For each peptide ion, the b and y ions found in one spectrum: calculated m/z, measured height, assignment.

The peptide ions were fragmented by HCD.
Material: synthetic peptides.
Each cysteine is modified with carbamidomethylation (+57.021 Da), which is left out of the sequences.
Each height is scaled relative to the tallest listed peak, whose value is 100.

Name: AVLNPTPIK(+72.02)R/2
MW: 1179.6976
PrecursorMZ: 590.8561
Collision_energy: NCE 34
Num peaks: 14
171.113 35 b2
175.119 8 y1
284.197 10 b3
343.713 1 y5²⁺
375.235 3 y2
392.240 15 y6²⁺
398.240 3 b4
449.261 1 y7²⁺
488.319 2 y3
585.372 38 y4
686.420 9 y5
783.472 100 y6
897.515 28 y7
1010.599 12 y8

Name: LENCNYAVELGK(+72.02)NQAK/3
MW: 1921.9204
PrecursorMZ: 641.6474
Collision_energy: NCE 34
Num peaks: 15
147.113 8 y1
218.150 9 y2
243.134 9 b2
330.687 4 y5²⁺
346.208 6 y3
357.177 3 b3
359.198 4 y6²⁺
415.740 8 y7²⁺
460.251 30 y4
660.367 19 y5
717.389 100 y6
830.473 41 y7
959.516 36 y8
1058.584 16 y9
1129.621 4 y10

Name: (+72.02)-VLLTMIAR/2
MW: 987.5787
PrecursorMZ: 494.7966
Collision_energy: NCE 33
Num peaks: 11
172.097 8 b1
175.119 13 y1
246.156 7 y2
285.181 40 b2
359.240 12 y3
398.265 3 b3
490.281 25 y4
499.313 2 b4
591.328 100 y5
704.412 59 y6
817.496 21 y7

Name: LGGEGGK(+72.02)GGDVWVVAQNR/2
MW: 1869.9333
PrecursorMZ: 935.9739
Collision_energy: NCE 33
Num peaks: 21
171.113 9 b2
175.119 58 y1
228.134 33 b3
289.162 12 y2
357.177 13 b4
417.220 23 y3
488.258 65 y4
587.326 59 y5
686.394 39 y6
872.474 77 y7
900.406 7 b10
971.542 28 y8
999.474 6 b11
1086.569 17 y9
1143.591 28 y10
1185.553 8 b12
1200.612 100 y11
1383.690 9 b14
1400.728 18 y12
1457.750 16 y13
1514.771 30 y14

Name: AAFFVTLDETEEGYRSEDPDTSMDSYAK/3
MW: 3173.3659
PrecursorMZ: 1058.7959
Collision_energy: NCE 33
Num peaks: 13
147.113 43 y1
218.150 33 y2
290.150 82 b3
437.218 19 b4
468.245 44 y4
902.392 38 y8
911.383 14 y16²⁺
1114.472 100 y10
1155.471 45 y20²⁺
1212.985 38 y21²⁺
1320.051 61 y23²⁺
1369.585 29 y24²⁺
1410.642 26 b13

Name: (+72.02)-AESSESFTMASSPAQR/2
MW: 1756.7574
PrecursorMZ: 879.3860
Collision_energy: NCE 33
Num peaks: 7
175.119 23 y1
303.178 7 y2
374.215 3 y3
471.267 100 y4
558.299 52 y5
645.331 55 y6
716.369 48 y7

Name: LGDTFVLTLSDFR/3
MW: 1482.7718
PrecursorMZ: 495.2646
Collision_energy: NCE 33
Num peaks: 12
171.113 5 b2
175.119 13 y1
286.140 4 b3
322.187 100 y2
387.187 4 b4
437.214 11 y3
524.246 40 y4
534.256 13 b5
633.324 14 b6
637.330 37 y5
738.378 48 y6
851.462 16 y7

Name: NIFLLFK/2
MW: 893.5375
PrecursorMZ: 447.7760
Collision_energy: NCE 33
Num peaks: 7
147.113 57 y1
228.134 18 b2
294.181 100 y2
375.203 8 b3
407.265 60 y3
520.349 40 y4
667.418 71 y5

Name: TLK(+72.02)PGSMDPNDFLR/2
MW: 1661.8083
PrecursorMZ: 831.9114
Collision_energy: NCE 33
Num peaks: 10
175.119 5 y1
215.139 5 b2
288.203 8 y2
569.329 1 b5
761.394 100 y6
781.388 2 y13²⁺
787.402 1 b7
1007.461 3 y8
1248.568 9 y11
1448.684 6 y12

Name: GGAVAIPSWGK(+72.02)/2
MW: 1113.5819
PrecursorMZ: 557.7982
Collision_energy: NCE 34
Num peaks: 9
115.050 62 b2
186.087 65 b3
276.155 3 y2
285.156 5 b4
465.258 7 y8²⁺
549.267 11 y4
646.320 32 y5
929.509 100 y8
1000.546 40 y9